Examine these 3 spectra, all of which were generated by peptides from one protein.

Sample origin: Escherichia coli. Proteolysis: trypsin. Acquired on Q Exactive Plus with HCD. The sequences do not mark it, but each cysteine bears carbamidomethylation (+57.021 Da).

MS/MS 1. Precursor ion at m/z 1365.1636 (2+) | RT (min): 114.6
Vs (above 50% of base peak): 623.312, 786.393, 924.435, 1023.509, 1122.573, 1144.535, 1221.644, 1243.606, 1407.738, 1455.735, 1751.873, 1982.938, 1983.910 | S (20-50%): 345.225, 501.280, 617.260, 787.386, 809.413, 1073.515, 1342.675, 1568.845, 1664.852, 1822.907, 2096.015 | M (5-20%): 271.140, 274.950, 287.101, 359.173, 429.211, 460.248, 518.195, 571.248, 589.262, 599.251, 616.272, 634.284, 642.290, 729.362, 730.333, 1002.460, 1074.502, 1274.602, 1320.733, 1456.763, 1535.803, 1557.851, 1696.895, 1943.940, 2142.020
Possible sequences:
- TFDNGVICASEQSVVVVDSVYDAVR [confident, 99%]
Peaks accounted for: [(271.140, "int. NGV"), (345.225, "y3"), (460.248, "y4"), (518.195, "b5-NH3"), (616.272, "b6-H2O"), (617.260, "b6-NH3"), (623.312, "y5"), (634.284, "b6"), (729.362, "b7-H2O"), (730.333, "b7-NH3"), (809.413, "y7"), (924.435, "y8"), (1023.509, "y9"), (1122.573, "y10"), (1221.644, "y11"), (1320.733, "y12"), (1407.738, "y13"), (1535.803, "y14"), (1664.852, "y15"), (1751.873, "y16"), (1822.907, "y17"), (1982.938, "y18"), (2096.015, "y19")]

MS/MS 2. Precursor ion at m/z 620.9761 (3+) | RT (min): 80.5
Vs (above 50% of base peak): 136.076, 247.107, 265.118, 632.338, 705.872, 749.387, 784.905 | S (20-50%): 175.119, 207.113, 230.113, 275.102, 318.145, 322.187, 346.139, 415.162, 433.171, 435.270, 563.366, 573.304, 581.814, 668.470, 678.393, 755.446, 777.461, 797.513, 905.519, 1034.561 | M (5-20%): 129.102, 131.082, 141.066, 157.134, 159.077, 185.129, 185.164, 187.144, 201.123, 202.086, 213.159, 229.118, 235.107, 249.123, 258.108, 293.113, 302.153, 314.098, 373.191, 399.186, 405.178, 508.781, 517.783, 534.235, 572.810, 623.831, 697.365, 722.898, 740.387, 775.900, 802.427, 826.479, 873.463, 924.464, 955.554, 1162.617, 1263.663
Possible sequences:
- EYASFTQEQVDKIFR [confident, 99%]
Peaks accounted for: [(131.082, "int. AS-CO"), (136.076, "imm. Y"), (141.066, "int. AS-H2O"), (159.077, "int. AS"), (175.119, "y1"), (207.113, "int. YA-CO"), (230.113, "int. TQ"), (235.107, "int. YA"), (249.123, "int. FT"), (258.108, "int. QE"), (265.118, "a2"), (275.102, "b2-H2O"), (293.113, "b2"), (322.187, "y2"), (346.139, "b3-H2O"), (433.171, "b4-H2O"), (435.270, "y3"), (508.781, "y8-H2O 2+"), (517.783, "y8 2+"), (563.366, "y4"), (572.810, "y9-H2O 2+"), (573.304, "y9-NH3 2+"), (581.814, "y9 2+"), (632.338, "y10 2+"), (678.393, "y5"), (697.365, "y11-NH3 2+"), (705.872, "y11 2+"), (740.387, "y12-H2O 2+"), (749.387, "y12 2+"), (775.900, "y13-H2O 2+"), (777.461, "y6"), (784.905, "y13 2+"), (905.519, "y7"), (1034.561, "y8"), (1162.617, "y9"), (1263.663, "y10")]

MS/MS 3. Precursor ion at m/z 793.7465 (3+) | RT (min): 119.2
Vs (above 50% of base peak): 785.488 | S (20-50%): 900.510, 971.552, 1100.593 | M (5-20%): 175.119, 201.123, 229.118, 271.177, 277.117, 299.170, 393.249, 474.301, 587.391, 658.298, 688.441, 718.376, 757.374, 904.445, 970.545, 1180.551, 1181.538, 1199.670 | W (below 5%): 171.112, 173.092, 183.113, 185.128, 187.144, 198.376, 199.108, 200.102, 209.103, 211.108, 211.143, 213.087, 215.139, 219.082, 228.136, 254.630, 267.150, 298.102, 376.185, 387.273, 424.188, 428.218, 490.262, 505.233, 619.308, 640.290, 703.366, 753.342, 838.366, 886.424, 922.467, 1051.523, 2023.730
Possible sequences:
- AAGVETEVFFEVEADPTLSIVR [fairly confident, 90%]
Peaks accounted for: [(171.112, "int. PT-CO"), (175.119, "y1"), (183.113, "int. LS-H2O"), (187.144, "int. TL-CO"), (199.108, "int. PT"), (200.102, "b3"), (201.123, "int. LS"), (211.108, "int. VE-H2O"), (213.087, "int. DP"), (215.139, "int. TL"), (228.136, "int. AGV"), (229.118, "int. VE"), (271.177, "a4"), (277.117, "int. FE"), (299.170, "b4"), (376.185, "int. EVF"), (387.273, "y3"), (393.249, "y7 2+"), (424.188, "int. FFE"), (428.218, "b5"), (474.301, "y4"), (505.233, "int. FEVE"), (587.391, "y5"), (640.290, "b7-H2O"), (658.298, "b7"), (688.441, "y6"), (757.374, "b8"), (785.488, "y7"), (886.424, "b9-H2O"), (900.510, "y8"), (904.445, "b9"), (971.552, "y9"), (1051.523, "b10"), (1100.593, "y10"), (1180.551, "b11"), (1199.670, "y11")]

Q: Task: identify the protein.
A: Bifunctional aldehyde-alcohol dehydrogenase AdhE (adhE, P0A9Q8).

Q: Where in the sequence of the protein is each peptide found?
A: EYASFTQEQVDKIFR (22-36), TFDNGVICASEQSVVVVDSVYDAVR (239-263), AAGVETEVFFEVEADPTLSIVR (505-526).

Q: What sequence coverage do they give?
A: 62/891 residues (7%).